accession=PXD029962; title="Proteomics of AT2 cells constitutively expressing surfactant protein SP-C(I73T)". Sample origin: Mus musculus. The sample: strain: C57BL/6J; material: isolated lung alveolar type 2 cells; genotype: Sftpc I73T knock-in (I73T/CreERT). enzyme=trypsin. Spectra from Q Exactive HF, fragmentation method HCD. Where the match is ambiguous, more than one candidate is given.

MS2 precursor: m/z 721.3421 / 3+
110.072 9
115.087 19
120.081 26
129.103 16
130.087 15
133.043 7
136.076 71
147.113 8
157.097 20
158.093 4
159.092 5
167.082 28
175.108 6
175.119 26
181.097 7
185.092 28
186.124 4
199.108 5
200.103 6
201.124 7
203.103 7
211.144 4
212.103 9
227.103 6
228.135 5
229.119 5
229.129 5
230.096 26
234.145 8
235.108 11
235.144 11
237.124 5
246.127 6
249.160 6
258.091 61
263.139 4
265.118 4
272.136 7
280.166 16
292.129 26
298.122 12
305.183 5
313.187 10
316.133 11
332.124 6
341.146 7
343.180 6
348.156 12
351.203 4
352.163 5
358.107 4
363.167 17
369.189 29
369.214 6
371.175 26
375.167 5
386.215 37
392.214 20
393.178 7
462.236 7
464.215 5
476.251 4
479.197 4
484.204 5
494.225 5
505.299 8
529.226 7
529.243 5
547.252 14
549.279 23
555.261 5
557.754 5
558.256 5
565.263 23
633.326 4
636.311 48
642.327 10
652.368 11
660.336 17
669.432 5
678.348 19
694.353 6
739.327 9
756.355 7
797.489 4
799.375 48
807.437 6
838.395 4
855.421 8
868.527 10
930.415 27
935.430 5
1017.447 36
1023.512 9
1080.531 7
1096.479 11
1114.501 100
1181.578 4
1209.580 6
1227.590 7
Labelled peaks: 175.119: y1; 386.215: y3; 549.279: y4; 636.311: y5; 799.375: y6; 930.415: y7; 1017.447: y8; 1114.501: y9; 557.754: y9++; 1227.590: y10; 203.103: b2; 494.225: b4; 565.263: b5; 678.348: b6; 935.430: b8; 158.093: y1-NH3; 272.136: y2-NH3; 369.189: y3-NH3; 1209.580: y10-H2O; 185.092: b2-H2O; 348.156: b3-H2O; 547.252: b5-H2O; 660.336: b6-H2O; 175.108: a2; 200.103: int QA; 211.144: int LP; 212.103: int PN; 230.096: int PC(cam)-CO; 237.124: int TY-CO; 258.091: int PC(cam); 265.118: int TY; 292.129: int YQ; 298.122: int PSM-H2O; 313.187: int QAL; 316.133: int PSM; 363.167: int YQA; 371.175: int LPC(cam); 375.167: int YPN; 393.178: int TYQ; 464.215: int TYQA; 476.251: int YQAL; 479.197: int PSMY; 555.261: int PC(cam)LPS; 133.043: immonium C(cam); 136.076: immonium Y; 558.256: y9++ isotope
Candidates:
1) TTYQALPC(cam)LPSMYSYPNR: 99%
Modifications: carbamidomethylation on C8
Elemental formula: C96H144N24O29S2
Theoretical neutral mass: 2160.9972 Da
Error: +3.3 ppm
Backbone bonds with an ion: 13 of 17
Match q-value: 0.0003
Protein's organism: Mus musculus
Residues the ladder does not order: Y3-Q4, P7-C8, P16-N17